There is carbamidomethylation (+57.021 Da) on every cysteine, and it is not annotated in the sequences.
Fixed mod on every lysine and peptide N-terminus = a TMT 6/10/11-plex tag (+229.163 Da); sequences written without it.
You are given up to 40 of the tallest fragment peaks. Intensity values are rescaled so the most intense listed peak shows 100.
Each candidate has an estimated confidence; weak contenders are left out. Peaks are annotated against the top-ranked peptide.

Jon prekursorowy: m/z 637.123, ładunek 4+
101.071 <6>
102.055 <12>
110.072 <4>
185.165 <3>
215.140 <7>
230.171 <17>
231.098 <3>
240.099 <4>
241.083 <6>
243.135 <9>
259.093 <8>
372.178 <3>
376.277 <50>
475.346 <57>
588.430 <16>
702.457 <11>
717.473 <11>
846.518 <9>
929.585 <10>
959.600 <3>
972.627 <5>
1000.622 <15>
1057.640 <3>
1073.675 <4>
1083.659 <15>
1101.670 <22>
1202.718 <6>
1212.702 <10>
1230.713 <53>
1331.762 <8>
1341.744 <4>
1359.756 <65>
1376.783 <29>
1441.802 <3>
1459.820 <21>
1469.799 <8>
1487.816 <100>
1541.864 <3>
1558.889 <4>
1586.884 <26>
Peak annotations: y1 (376.277) | y2 (475.346) | y3 (588.430) | y4 (717.473) | y5 (846.518) | y6 (959.600) | b2 (702.457) | b4 (929.585) | b5 (1000.622) | b6 (1101.670) | b7 (1230.713) | b8 (1359.756) | b9 (1487.816) | b10 (1586.884) | b6-H2O (1083.659) | b7-H2O (1212.702) | b8-H2O (1341.744) | b9-H2O (1469.799) | a5 (972.627) | a6 (1073.675) | a7 (1202.718) | a8 (1331.762) | a9 (1459.820) | a10 (1558.889) | int LE-CO (215.140) | int TE (231.098) | int EE-H2O (241.083) | int LE (243.135) | int EE (259.093) | int LEE (372.178) | imm. Q (101.071) | imm. E (102.055) | whole tag (230.171)
Match: KDINATEEQVLEEIVK, near certain
Chemical formula: C104[13C]12H196N23[15N]3O36
Theoretical neutral mass: 2544.4619 Da
Intensity explained: 92%
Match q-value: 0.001
Protein: Acyl-CoA synthetase short-chain family member 3, mitochondrial (ACSS3, Q9H6R3)
Location: 606-621
Measured neutral mass: 2544.463 Da
Order not shown by the fragments: K1-D2, I3-N4

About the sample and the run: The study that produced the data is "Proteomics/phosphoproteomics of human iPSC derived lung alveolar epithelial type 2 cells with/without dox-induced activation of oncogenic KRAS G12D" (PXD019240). The sample under study is from Homo sapiens. Recorded for this sample: strain: iPSC line with NKX2-1 GFP and SFTPC tdTomato reporters; material: iPSC-derived alveolar epithelial type 2 cells; genotype: doxycycline-inducible KRAS G12D in AAVS1; extract: whole proteome; tmt mix: doxycycline vs vehicle. Protease for the digest: trypsin. Tandem mass spectra were obtained on Q Exactive HF-X. The software merged each recognised isotope cluster into one peak at charge 1.